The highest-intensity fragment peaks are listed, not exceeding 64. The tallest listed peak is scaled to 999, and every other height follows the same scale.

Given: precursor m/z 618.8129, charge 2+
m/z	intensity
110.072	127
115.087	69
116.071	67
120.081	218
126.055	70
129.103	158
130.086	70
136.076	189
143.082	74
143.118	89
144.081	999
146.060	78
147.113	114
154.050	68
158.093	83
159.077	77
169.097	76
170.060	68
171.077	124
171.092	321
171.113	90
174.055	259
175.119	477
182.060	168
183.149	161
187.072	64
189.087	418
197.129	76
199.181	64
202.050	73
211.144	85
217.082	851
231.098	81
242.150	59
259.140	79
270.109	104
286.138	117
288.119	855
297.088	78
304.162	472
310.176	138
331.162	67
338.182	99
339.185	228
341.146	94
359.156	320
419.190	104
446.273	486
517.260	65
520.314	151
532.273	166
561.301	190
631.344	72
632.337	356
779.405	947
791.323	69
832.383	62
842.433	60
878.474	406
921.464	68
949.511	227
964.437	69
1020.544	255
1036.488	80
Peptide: SEAAVFADAVTR (99%)
PTMs: none | Monoisotopic mass: 1235.6146 Da | Precursor error: -2.7 ppm | Intensity explained: 56% | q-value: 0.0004 | Observed mass: 1235.611 Da
Assigned peaks: internal AA-CO (115.087), Imm-F (120.081), internal AA (143.082), internal AV-CO (143.118), y1-NH3 (158.093), internal AD-CO (159.077), internal AV (171.113), y1 (175.119), internal AD (187.072), a2 (189.087), b2 (217.082), internal AAV (242.150), y2-NH3 (259.140), b3-H2O (270.109), internal DAV (286.138), b3 (288.119), a4 (331.162), b4-H2O (341.146), b4 (359.156), y4 (446.273), y5 (561.301), y6 (632.337), y7 (779.405), y8 (878.474), y9 (949.511), y10 (1020.544)

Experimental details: Species in the dataset: Spodoptera frugiperda and Trichoplusia ni. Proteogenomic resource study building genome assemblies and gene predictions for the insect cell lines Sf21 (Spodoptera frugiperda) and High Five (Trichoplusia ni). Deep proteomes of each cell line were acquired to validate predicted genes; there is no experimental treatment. The sample: strain: Sf21; material: cells; extract: tryptic peptides, high pH reversed-phase prefractionated; method: MaxQuant Andromeda peak list, HCD FTMS. Peptides were produced with trypsin as the protease. Fragments with a clear isotope pattern were recalculated as singly charged ions.